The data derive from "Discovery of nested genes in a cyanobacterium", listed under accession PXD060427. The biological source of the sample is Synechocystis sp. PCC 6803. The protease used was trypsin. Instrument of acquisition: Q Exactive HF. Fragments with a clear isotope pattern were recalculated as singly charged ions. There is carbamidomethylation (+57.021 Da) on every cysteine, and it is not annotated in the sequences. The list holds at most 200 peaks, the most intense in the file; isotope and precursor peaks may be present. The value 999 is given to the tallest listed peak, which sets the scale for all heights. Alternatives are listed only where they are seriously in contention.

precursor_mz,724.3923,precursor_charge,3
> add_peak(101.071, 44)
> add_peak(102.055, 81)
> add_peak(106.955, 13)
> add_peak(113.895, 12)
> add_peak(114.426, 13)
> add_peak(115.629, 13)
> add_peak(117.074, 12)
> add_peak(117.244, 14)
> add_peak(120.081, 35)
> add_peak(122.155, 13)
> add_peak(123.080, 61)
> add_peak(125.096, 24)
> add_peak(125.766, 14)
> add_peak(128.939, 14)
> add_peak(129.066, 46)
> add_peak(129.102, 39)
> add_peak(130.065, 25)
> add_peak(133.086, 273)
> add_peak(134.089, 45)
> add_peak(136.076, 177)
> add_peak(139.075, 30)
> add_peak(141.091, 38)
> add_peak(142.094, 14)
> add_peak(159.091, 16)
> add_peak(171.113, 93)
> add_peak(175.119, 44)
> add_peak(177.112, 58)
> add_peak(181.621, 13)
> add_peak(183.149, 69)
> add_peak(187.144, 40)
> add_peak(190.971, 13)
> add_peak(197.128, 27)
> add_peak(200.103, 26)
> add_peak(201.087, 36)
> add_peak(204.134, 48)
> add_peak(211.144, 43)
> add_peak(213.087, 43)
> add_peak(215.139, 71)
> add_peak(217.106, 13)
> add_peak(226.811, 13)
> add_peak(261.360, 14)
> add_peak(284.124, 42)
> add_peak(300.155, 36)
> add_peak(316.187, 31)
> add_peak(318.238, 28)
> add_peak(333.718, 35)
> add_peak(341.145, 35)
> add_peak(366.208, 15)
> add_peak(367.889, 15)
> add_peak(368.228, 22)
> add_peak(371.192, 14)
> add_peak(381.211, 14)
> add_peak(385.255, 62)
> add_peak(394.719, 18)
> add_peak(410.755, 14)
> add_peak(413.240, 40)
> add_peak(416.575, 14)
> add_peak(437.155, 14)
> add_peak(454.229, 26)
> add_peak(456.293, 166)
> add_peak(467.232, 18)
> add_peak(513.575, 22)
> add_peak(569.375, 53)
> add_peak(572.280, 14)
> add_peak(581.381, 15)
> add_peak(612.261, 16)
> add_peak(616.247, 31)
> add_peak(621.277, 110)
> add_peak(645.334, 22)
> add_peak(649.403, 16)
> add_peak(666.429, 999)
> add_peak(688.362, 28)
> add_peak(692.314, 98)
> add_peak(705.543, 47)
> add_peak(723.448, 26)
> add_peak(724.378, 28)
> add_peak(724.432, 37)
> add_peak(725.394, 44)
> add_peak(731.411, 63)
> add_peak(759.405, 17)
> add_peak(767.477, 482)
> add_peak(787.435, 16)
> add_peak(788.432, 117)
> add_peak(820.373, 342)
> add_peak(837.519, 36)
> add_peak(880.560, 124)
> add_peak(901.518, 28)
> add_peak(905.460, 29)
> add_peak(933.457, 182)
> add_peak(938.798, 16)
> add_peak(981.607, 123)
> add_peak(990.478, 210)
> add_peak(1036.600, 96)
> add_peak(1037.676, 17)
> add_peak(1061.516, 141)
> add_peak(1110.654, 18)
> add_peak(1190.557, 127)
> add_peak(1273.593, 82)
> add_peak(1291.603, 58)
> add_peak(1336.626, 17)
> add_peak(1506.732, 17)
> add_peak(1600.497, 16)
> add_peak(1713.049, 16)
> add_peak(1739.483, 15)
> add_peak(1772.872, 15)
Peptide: RYWDAQLGAETLTPIAPIR
Confidence in the match: 99%
Modified residues: none
Formula: C99H155N27O28
Monoisotopic mass: 2170.1535 Da
From protein: Sulfolipid biosynthesis protein SqdB (sqdB, P73128)
Measured neutral mass: 2170.155 Da
Order not fixed by the main ion series: R1-D4, P17-I18
Assigned peaks: 175.119 (y1), 385.255 (y3), 456.293 (y4), 569.375 (y5), 666.429 (y6), 333.718 (y6++), 767.477 (y7), 880.560 (y8), 981.607 (y9), 1110.654 (y10), 621.277 (b4), 692.314 (b5), 820.373 (b6), 933.457 (b7), 467.232 (b7++), 990.478 (b8), 1061.516 (b9), 1190.557 (b10), 1291.603 (b11), 368.228 (y3-NH3), 649.403 (y6-NH3), 1273.593 (b11-H2O), 905.460 (a7), 129.066 (int(GA)), 171.113 (int(LG)), 183.149 (int(PI-CO)), 187.144 (int(TL-CO)), 197.128 (int(TL-H2O)), 200.103 (int(AQ)), 201.087 (int(AE)), 211.144 (int(PI)), 215.139 (int(TL)), 316.187 (int(TLT)), 371.192 (int(LGAE)), 413.240 (int(TLTP)), 101.071 (immonium Q), 102.055 (immonium E), 136.076 (immonium Y), 159.091 (immonium W)